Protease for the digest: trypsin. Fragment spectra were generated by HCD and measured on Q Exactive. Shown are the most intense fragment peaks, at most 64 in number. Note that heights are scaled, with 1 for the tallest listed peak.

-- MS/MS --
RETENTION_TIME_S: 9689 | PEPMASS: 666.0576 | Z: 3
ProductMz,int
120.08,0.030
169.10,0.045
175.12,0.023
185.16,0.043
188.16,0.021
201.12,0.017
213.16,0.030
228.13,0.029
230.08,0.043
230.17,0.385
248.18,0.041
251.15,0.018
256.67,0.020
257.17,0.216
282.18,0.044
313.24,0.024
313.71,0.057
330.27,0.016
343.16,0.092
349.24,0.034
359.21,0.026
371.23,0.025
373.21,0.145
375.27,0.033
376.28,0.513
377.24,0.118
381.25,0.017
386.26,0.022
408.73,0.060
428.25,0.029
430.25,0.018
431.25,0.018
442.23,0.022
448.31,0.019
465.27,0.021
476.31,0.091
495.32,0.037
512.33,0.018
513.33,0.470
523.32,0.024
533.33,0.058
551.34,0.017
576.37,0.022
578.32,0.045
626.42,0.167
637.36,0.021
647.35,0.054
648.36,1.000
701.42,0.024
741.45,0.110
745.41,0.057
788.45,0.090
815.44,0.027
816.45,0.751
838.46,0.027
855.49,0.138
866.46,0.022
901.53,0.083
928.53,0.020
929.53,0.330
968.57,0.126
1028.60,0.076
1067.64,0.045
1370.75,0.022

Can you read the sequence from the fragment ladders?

Precursor m/z 666.0576 at 3+ works out to 1995.151 Da neutral mass.

The y series is read from the C-terminus and starts from water plus a proton (19.018):
y1 376.28: +357.26 = K(+229.16)
y2 513.33: +137.05 = H
y3 626.42: +113.09 = L/I
y4 741.45: +115.03 = D
y5 855.49: +114.04 = N
y6 968.57: +113.08 = L/I
y7 1067.64: +99.07 = V
From: last y ion; to: whole peptide (MH+); difference: 928.52 = unidentified residues

Here is the b series, read from the N-terminus and starting from a proton (1.007):
b1 377.24: +376.23 = F with the terminal +229.16
b2 476.31: +99.07 = V
b3 533.33: +57.02 = G
b4 648.36: +115.03 = D
b5 745.41: +97.05 = P
b6 816.45: +71.04 = A
b7 929.53: +113.08 = L/I
b8 1028.60: +99.07 = V
b ion 1370.75: +342.15 = unidentified residues
Mass difference, last b ion to MH+ minus H2O: 607.40 = unidentified residues

[+229.1629]-FVGDPALVLNDIHK[+229.1629], calculated mass 1995.156 Da, is the peptide that was matched. Telling L from I takes more than these masses.

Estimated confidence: 99%
Peak annotations: 120.08 -> imm F; 169.10 -> int(PA); 185.16 -> int(LV-CO); 213.16 -> int(LV); 228.13 -> int(LN); 230.08 -> int(ND); 230.17 -> intact tag; 251.15 -> int(IH); 257.17 -> y2++; 282.18 -> int(PAL); 313.71 -> y3++; 343.16 -> int(LND); 349.24 -> a1+; 371.23 -> y4++; 376.28 -> y1+; 377.24 -> b1+; 381.25 -> int(PALV); 428.25 -> y5++; 442.23 -> int(VLND); 448.31 -> a2+; 476.31 -> b2+; 495.32 -> y2-H2O+; 513.33 -> y2+; 533.33 -> b3+; 626.42 -> y3+; 648.36 -> b4+; 741.45 -> y4+; 745.41 -> b5+; 788.45 -> a6+; 816.45 -> b6+; 838.46 -> y5-NH3+; 855.49 -> y5+; 901.53 -> a7+; 929.53 -> b7+; 968.57 -> y6+; 1028.60 -> b8+; 1067.64 -> y7+; 1370.75 -> b11+